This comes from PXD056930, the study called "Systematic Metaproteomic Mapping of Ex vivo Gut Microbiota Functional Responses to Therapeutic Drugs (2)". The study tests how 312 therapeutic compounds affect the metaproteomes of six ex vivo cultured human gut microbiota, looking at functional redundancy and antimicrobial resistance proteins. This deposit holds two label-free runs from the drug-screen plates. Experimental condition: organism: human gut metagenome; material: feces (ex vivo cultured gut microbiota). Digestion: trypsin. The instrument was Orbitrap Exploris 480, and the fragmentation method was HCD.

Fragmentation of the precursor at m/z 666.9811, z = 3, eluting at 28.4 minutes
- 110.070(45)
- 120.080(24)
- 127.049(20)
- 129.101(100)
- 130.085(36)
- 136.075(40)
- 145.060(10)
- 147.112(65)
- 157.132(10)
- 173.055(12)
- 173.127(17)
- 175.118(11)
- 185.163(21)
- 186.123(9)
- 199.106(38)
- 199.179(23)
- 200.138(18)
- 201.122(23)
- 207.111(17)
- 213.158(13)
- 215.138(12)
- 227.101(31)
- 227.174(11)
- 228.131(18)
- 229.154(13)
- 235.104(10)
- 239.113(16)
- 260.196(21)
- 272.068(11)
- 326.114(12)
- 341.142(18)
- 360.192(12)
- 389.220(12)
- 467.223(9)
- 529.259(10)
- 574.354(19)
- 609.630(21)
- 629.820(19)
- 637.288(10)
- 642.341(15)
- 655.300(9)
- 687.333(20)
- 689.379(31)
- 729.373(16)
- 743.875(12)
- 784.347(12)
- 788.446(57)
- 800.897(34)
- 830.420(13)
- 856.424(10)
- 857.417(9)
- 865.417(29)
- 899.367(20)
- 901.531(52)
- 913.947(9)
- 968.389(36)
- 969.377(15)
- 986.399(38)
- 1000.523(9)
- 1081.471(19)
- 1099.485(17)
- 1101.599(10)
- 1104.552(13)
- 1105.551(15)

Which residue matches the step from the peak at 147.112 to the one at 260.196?
The difference is 113.084, which corresponds to leucine or isoleucine (L/I), residue mass 113.084.

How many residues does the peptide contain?
A total of 17 residues.

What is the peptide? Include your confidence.
GDPENIDAQYRTEYSIK
Conf.: very strong

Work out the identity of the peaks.
129.101 → y1-H2O
130.085 → y1-NH3
136.075 → immonium Y
145.060 → a2
147.112 → y1
173.055 → b2
260.196 → y2
341.142 → internal-PEN
609.630 → y15+++
629.820 → y10++
687.333 → y11++
743.875 → y12++
800.897 → y13++
865.417 → y14++
913.947 → y15++
Probable second peptide in the scan: HTVESTEDSIIVDGKEIK, 3+, precursor 667.35. Ions: b2 239.113, b4 467.223, y5 574.354, b6 655.300, y6 689.379, b7 784.347, y7 788.446, b8 899.367, y8 901.531, b9 986.399, b10 1099.485